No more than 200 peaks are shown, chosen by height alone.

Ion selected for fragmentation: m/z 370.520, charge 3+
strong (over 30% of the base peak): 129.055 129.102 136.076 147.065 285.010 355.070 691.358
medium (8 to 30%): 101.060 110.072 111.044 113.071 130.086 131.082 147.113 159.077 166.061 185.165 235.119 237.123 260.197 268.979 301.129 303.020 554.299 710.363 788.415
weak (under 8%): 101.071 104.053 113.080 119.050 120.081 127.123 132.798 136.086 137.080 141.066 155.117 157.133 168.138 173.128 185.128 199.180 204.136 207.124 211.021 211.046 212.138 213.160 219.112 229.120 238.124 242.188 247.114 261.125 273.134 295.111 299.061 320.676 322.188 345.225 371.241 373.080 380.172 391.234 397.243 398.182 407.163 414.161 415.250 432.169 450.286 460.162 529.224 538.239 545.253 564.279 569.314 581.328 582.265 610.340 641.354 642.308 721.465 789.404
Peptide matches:
* GTYPHYMLK, 0.99
Intensity explained: 40% | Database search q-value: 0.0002 | Source protein: Glutamine--fructose-6-phosphate aminotransferase [isomerizing] (glmS, P0CI73) | Location: 246-254 | Measured neutral mass: 1108.538 Da
Marked peaks: 104.053 = Imm-M; 110.072 = Imm-H; 129.102 = y1-H2O+; 130.086 = y1-NH3+; 131.082 = a2+; 136.076 = Imm-Y; 137.080 = Imm-Y isotope; 141.066 = b2-H2O+; 147.113 = y1+; 159.077 = b2+; 242.188 = y2-H2O+; 260.197 = y2+; 391.234 = y3+; 398.182 = int(YPH); 432.169 = int(HYM); 529.224 = int(PHYM); 538.239 = b5-H2O+; 545.253 = int(HYML); 554.299 = y4+; 642.308 = int(PHYML); 691.358 = y5+; 788.415 = y6+

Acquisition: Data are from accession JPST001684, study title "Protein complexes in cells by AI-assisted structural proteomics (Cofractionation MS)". Sample origin: Bacillus subtilis subsp. subtilis str. 168. Sample conditions: strain: 168. The enzyme used for digestion was trypsin. MS used: Q Exactive.